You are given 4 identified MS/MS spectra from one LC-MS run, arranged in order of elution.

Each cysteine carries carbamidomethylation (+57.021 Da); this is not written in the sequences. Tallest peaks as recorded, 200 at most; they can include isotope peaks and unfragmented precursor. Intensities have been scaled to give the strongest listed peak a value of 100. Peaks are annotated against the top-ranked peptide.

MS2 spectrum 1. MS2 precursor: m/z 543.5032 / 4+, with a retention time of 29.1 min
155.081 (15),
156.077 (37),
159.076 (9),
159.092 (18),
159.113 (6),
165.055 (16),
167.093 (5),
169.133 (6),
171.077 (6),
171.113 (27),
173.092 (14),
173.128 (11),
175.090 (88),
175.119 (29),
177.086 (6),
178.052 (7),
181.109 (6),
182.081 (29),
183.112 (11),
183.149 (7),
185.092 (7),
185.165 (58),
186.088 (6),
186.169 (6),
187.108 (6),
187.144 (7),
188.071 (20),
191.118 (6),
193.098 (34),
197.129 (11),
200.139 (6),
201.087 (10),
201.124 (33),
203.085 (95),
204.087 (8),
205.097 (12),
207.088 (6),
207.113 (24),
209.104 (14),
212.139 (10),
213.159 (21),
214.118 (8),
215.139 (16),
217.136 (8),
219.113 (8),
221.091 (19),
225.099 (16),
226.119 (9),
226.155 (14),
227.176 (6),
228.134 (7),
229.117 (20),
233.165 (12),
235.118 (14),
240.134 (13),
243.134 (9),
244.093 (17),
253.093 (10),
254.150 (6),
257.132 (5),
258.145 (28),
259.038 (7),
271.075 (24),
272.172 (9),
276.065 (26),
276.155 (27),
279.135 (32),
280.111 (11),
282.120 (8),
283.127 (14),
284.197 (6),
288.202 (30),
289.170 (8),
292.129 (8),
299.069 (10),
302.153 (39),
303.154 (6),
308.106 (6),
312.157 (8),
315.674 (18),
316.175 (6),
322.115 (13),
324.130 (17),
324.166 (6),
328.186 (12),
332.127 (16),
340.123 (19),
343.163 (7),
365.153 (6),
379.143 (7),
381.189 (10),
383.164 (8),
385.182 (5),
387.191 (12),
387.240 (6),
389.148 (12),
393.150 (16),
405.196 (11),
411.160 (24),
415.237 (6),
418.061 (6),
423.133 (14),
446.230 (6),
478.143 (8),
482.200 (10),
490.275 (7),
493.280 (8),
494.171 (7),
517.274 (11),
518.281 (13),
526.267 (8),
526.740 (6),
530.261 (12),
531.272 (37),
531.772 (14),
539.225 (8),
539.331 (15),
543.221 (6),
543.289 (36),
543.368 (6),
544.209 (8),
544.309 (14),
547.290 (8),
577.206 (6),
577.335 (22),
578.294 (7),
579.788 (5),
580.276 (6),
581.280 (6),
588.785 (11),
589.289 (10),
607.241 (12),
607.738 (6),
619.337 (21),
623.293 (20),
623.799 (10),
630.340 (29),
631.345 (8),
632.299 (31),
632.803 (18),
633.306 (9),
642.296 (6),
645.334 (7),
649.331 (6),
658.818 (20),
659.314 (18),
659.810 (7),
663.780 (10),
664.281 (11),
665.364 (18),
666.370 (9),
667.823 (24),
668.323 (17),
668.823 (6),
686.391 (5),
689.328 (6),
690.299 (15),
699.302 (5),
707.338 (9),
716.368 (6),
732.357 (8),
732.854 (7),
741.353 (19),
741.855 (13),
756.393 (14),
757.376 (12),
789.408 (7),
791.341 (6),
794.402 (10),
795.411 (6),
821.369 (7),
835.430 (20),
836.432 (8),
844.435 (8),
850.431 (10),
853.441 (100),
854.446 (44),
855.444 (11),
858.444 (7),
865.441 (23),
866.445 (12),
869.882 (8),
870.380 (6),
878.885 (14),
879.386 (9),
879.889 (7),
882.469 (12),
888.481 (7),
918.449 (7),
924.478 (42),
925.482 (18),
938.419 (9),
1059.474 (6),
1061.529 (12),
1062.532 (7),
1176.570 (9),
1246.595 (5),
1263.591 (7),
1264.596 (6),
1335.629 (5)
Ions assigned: 276.16 = y2; 405.20 = y3; 518.28 = y4; 619.34 = y5; 756.39 = y6; 853.44 = y7; 924.48 = y8; 1061.53 = y9; 531.27 = y9 2+; 1176.57 = y10; 588.79 = y10 2+; 1263.59 = y11; 632.30 = y11 2+; 667.82 = y12 2+; 741.35 = y13 2+; 821.37 = y14 2+; 878.89 = y15 2+; 203.09 = b2; 302.15 = b3; 415.24 = b4; 530.26 = b5; 690.30 = b6; 258.15 = y2-H2O; 387.19 = y3-H2O; 835.43 = y7-H2O; 579.79 = y10-H2O 2+; 580.28 = y10-NH3 2+; 623.29 = y11-H2O 2+; 658.82 = y12-H2O 2+; 732.36 = y13-H2O 2+; 869.88 = y15-H2O 2+; 699.30 = b13-H2O 2+; 175.09 = a2; 387.24 = a4; 284.20 = int AVI; 322.12 = int SDH-H2O; 324.13 = int DHA; 328.19 = int VID; 340.12 = int SDH; 379.14 = int CFA; 389.15 = int IDC; 411.16 = int ASDH; 423.13 = int DCF; 494.17 = int DCFA; 578.29 = int PHTLE; 707.34 = int PHTLEE; 204.09 = b2 13C; 303.15 = b3 13C; 531.77 = y9 2+ 13C; 589.29 = y10 2+ 13C; 623.80 = y11-H2O 2+ 13C; 632.80 = y11 2+ 13C; 633.31 = y11 2+ 13C2; 668.32 = y12 2+ 13C; 668.82 = y12 2+ 13C2; 732.85 = y13-H2O 2+ 13C; 741.86 = y13 2+ 13C; 836.43 = y7-H2O 13C; 854.45 = y7 13C; 855.44 = y7 13C2; 870.38 = y15-H2O 2+ 13C; 879.39 = y15 2+ 13C; 879.89 = y15 2+ 13C2; 925.48 = y8 13C; 1062.53 = y9 13C; 1264.60 = y11 13C
Peptide matches:
1. MAVIDCFASDHAPHTLEEK, 99%

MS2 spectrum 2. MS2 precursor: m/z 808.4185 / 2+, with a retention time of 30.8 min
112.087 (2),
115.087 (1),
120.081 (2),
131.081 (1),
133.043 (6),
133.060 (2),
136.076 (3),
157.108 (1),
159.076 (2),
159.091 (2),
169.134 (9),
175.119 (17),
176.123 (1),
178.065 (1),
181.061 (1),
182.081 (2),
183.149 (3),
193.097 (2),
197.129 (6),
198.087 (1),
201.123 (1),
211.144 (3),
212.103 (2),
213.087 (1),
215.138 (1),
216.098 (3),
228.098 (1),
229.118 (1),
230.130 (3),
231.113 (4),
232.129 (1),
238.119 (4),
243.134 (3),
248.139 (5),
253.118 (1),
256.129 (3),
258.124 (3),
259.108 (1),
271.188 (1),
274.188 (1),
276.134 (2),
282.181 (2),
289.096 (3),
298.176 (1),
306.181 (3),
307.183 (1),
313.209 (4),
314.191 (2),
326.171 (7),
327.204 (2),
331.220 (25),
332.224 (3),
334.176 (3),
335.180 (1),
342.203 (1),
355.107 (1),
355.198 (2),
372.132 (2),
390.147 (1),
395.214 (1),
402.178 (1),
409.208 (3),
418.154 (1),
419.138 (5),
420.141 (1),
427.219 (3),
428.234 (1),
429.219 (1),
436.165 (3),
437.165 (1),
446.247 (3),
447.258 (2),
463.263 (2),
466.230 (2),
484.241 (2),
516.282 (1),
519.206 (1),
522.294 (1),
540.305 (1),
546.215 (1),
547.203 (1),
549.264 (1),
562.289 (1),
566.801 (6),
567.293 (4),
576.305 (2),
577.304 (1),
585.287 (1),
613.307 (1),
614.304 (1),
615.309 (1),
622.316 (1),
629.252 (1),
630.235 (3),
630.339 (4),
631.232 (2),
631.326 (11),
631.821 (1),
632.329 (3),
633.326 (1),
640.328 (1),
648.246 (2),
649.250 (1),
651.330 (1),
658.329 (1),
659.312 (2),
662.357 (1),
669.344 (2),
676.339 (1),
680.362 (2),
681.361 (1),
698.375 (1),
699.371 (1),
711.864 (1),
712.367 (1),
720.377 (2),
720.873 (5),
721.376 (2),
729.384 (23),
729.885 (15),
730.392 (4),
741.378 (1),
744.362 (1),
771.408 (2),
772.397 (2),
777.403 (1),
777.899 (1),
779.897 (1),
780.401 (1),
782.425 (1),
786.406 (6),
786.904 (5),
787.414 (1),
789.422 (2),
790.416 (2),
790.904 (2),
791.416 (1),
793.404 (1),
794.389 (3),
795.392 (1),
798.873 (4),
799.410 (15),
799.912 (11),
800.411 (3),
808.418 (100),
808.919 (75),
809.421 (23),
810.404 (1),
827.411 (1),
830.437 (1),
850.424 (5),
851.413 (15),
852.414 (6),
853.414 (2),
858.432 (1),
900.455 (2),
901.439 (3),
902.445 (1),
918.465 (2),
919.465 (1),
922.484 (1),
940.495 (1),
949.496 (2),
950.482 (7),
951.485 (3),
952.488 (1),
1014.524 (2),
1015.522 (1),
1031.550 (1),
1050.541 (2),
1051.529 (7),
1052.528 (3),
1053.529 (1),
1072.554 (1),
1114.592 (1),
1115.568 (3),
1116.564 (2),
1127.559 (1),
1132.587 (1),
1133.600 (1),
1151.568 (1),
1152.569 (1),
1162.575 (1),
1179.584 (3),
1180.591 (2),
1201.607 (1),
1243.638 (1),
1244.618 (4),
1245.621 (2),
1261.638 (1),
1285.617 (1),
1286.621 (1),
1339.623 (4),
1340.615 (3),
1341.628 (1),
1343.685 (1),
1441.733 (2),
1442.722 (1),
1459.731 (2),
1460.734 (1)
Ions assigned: 175.12 = y1; 331.22 = y2; 446.25 = y3; 676.34 = y5; 789.42 = y6; 918.47 = y7; 1031.55 = y8; 516.28 = y8 2+; 1132.59 = y9; 566.80 = y9 2+; 1261.64 = y10; 631.33 = y10 2+; 729.38 = y12 2+; 159.08 = b2; 256.13 = b3; 355.20 = b4; 484.24 = b5; 585.29 = b6; 698.38 = b7; 827.41 = b8; 940.50 = b9; 1285.62 = b12; 157.11 = y1-H2O; 313.21 = y2-H2O; 314.19 = y2-NH3; 428.23 = y3-H2O; 429.22 = y3-NH3; 658.33 = y5-H2O; 659.31 = y5-NH3; 771.41 = y6-H2O; 772.40 = y6-NH3; 900.46 = y7-H2O; 901.44 = y7-NH3; 1014.52 = y8-NH3; 1114.59 = y9-H2O; 1115.57 = y9-NH3; 1243.64 = y10-H2O; 1244.62 = y10-NH3; 622.32 = y10-H2O 2+; 1343.69 = y11-NH3; 720.38 = y12-H2O 2+; 720.87 = y12-NH3 2+; 238.12 = b3-H2O; 466.23 = b5-H2O; 680.36 = b7-H2O; 922.48 = b9-H2O; 1152.57 = b11-H2O; 131.08 = a2; 327.20 = a4; 799.41 = parent-H2O 2+; 808.42 = parent 2+; 169.13 = int PV-CO; 197.13 = int PV; 201.12 = int VE-CO; 215.14 = int TI; 229.12 = int VE; 243.13 = int IE; 298.18 = int TPV; 326.17 = int PVE; 427.22 = int TPVE; 540.31 = int PVETI; 669.34 = int PVETIE; 112.09 = imm R-NH3; 176.12 = y1 13C; 332.22 = y2 13C; 681.36 = b7-H2O 13C; 721.38 = y12-NH3 2+ 13C; 729.89 = y12 2+ 13C; 730.39 = y12 2+ 13C2; 799.91 = parent-H2O 2+ 13C; 800.41 = parent-H2O 2+ 13C2; 808.92 = parent 2+ 13C; 809.42 = parent 2+ 13C2; 902.45 = y7-NH3 13C; 919.47 = y7 13C; 1015.52 = y8-NH3 13C; 1116.56 = y9-NH3 13C; 1133.60 = y9 13C; 1245.62 = y10-NH3 13C; 1286.62 = b12 13C
Peptide matches:
1. GTPVETIELTEDRR, 99%

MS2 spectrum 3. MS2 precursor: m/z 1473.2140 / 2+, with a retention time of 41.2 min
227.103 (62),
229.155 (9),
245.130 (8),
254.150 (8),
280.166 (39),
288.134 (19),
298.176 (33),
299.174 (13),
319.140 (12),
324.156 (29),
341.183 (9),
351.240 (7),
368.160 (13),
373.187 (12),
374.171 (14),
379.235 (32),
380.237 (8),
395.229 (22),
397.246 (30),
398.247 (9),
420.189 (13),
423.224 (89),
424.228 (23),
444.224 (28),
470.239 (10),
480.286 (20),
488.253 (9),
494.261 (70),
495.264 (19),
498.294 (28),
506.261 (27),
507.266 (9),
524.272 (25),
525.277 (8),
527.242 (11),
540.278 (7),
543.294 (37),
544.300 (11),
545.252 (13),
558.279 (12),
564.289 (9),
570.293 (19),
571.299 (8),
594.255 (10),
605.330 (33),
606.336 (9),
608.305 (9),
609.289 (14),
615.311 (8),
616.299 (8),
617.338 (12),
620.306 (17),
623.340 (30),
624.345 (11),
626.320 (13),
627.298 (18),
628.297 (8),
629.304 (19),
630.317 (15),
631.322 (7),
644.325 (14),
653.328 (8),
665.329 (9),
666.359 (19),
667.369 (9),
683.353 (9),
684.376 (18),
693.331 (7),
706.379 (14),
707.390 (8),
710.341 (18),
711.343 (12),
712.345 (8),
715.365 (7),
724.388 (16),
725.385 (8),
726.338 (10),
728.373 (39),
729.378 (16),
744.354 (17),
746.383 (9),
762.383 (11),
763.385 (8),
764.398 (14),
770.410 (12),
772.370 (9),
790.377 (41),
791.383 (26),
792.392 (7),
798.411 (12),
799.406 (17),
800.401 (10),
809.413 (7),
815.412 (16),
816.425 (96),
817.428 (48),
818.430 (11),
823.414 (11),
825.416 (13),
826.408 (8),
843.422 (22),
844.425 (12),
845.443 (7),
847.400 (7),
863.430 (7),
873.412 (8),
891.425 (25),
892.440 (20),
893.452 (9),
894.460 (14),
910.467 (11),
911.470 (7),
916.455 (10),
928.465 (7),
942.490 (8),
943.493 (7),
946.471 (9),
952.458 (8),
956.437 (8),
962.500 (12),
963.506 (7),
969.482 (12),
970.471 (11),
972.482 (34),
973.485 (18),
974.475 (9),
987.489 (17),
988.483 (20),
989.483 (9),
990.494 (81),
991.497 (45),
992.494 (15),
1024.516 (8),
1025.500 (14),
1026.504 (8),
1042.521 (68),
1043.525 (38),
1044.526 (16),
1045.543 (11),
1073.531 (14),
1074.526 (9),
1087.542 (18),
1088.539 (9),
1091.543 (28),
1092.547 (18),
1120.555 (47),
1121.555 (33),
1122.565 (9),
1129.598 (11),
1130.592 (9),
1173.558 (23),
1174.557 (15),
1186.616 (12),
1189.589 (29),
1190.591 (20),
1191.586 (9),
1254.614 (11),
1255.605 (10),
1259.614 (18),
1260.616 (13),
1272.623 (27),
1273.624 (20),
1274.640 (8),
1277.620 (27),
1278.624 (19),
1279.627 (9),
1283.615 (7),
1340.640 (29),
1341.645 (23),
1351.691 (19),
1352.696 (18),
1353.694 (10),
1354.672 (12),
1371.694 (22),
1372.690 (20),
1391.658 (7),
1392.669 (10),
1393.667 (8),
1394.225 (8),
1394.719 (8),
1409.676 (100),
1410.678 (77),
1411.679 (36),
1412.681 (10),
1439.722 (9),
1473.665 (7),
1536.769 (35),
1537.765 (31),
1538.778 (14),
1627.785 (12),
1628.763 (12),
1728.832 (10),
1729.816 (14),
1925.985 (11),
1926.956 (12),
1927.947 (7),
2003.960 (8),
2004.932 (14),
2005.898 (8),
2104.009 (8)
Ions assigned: 494.26 = y4; 609.29 = y5; 710.34 = y6; 823.41 = y7; 894.46 = y8; 1120.56 = y10; 1283.62 = y11; 1340.64 = y12; 1439.72 = y13; 1627.79 = y15; 1728.83 = y16; 2003.96 = y18; 299.17 = b4; 615.31 = b8; 744.35 = b9; 843.42 = b10; 942.49 = b11; 540.28 = b7-H2O; 726.34 = b9-H2O; 825.42 = b10-H2O; 495.26 = y4 13C; 711.34 = y6 13C; 712.35 = y6 13C2; 844.43 = b10 13C; 943.49 = b11 13C; 1121.56 = y10 13C; 1122.57 = y10 13C2; 1341.65 = y12 13C
Peptide matches:
1. GAAVSTAGEVVFQTGMVGYPEALTDPSYK, 85%

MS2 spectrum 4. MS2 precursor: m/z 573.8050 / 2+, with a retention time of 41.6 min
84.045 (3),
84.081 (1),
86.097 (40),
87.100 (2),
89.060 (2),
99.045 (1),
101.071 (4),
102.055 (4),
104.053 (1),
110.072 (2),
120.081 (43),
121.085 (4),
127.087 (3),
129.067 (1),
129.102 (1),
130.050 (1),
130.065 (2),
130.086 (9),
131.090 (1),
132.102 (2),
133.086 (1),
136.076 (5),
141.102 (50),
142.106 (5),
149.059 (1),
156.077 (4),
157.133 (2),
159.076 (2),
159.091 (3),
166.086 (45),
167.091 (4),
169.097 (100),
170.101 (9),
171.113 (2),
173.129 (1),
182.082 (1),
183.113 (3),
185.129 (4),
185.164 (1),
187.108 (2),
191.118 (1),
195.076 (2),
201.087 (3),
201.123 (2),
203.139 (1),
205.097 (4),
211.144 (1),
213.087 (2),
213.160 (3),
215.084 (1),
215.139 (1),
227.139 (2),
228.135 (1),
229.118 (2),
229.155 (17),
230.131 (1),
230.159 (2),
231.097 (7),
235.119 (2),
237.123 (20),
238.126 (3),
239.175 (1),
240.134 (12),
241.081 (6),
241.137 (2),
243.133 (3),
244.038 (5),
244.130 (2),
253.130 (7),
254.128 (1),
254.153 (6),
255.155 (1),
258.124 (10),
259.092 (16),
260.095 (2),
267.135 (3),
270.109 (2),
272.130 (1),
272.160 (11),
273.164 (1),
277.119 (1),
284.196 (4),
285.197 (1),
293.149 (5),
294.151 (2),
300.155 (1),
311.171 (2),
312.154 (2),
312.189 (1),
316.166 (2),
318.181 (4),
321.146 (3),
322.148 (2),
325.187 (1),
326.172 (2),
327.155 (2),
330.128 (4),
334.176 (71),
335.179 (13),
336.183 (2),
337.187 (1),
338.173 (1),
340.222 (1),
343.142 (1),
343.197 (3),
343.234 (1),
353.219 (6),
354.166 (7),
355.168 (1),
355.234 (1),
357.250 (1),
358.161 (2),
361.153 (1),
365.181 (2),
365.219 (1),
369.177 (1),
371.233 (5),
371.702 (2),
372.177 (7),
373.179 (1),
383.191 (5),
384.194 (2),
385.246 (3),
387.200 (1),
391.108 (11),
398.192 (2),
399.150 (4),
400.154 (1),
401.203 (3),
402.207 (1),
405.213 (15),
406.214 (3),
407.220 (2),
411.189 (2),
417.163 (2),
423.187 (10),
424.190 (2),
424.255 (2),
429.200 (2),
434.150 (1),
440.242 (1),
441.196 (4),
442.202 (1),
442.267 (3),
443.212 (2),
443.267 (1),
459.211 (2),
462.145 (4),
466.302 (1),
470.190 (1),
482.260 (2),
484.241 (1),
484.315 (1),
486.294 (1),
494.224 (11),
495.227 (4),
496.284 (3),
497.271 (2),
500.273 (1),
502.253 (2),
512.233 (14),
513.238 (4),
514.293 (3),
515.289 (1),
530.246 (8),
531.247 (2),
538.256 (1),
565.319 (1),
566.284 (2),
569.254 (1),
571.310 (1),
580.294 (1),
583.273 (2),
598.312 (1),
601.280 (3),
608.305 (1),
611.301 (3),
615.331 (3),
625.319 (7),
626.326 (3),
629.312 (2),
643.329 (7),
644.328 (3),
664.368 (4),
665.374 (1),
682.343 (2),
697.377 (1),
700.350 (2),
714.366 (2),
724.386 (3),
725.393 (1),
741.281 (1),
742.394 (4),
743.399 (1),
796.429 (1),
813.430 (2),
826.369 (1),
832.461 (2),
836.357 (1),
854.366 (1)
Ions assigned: 166.09 = y1; 237.12 = y2; 334.18 = y3; 405.21 = y4; 259.09 = b2; 372.18 = b3; 459.21 = b4; 530.25 = b5; 643.33 = b6; 742.39 = b7; 813.43 = b8; 316.17 = y3-H2O; 387.20 = y4-H2O; 241.08 = b2-H2O; 354.17 = b3-H2O; 441.20 = b4-H2O; 512.23 = b5-H2O; 625.32 = b6-H2O; 724.39 = b7-H2O; 102.06 = a1; 231.10 = a2; 502.25 = a5; 615.33 = a6; 141.10 = int AP-CO; 157.13 = int AL-CO; 159.08 = int SA; 169.10 = int AP; 171.11 = int VA; 173.13 = int LS-CO; 183.11 = int LS-H2O; 185.13 = int AL; 185.16 = int LV-CO; 201.12 = int LS; 213.16 = int LV; 215.14 = int EL-CO; 240.13 = int APA; 243.13 = int EL; 272.16 = int LSA; 284.20 = int ALV; 355.23 = int ALVA; 385.25 = int LSAL; 401.20 = int ELSA; 84.05 = imm E-H2O; 86.10 = imm L/I; 120.08 = imm F; 87.10 = imm L/I 13C; 121.09 = imm F 13C; 142.11 = int AP-CO 13C; 167.09 = y1 13C; 170.10 = int AP 13C; 238.13 = y2 13C; 241.14 = int APA 13C; 260.10 = b2 13C; 273.16 = int LSA 13C; 285.20 = int ALV 13C; 335.18 = y3 13C; 336.18 = y3 13C2; 355.17 = b3-H2O 13C; 373.18 = b3 13C; 402.21 = int ELSA 13C; 406.21 = y4 13C; 442.20 = b4-H2O 13C; 513.24 = b5-H2O 13C; 531.25 = b5 13C; 626.33 = b6-H2O 13C; 644.33 = b6 13C; 725.39 = b7-H2O 13C; 743.40 = b7 13C
Peptide matches:
1. EELSALVAPAF, 99%

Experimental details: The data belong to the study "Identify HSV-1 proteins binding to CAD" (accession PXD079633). Species of origin: Homo sapiens. Conditions of this sample: strain: HEK293T; material: cell lysate; genotype: overexpression of Flag-tagged CAD; treatment: HSV-1 infection. Protein digestion was performed with trypsin. Spectra were recorded on Q Exactive using HCD fragmentation.